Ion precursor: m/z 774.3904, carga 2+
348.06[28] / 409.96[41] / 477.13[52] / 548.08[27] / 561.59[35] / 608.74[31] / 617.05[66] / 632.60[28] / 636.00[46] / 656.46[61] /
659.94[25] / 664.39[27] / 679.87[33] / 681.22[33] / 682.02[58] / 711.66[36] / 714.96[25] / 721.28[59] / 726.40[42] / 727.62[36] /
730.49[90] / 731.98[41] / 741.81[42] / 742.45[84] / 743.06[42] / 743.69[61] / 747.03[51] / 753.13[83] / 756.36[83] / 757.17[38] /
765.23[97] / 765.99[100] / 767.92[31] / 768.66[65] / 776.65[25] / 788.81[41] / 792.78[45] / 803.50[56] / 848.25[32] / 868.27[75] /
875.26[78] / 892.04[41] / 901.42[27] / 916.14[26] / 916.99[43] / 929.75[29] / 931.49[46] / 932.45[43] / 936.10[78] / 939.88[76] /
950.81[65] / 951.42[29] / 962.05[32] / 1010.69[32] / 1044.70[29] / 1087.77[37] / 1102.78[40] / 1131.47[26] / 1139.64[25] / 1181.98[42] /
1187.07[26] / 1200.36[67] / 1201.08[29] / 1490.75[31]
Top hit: M(ox)AEIGVGEIATVEGR - 90%
Modifications: oxidation on M1; Calculated monoisotopic mass: 1546.7661 Da; Mass error: +0.1 ppm; Cleavages seen: 4 of 14; From protein: 2,3-bisphosphoglycerate-independent phosphoglycerate mutase (gpmI, A0A4P9CB31); Protein positions: 171-185
What each peak is:
348.06,b3
617.05,b6
765.23,p-H2O^2+
916.14,b9
931.49,y9
1087.77,y11
1200.36,y12

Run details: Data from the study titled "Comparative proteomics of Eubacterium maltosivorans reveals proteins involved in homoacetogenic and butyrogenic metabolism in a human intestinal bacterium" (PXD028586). Sampled organism(s): Eubacterium maltosivorans. Proteins were subjected to digestion with trypsin. Run on LTQ Orbitrap, fragmented with CID. Expect fragment mass errors of up to 0.5 m/z.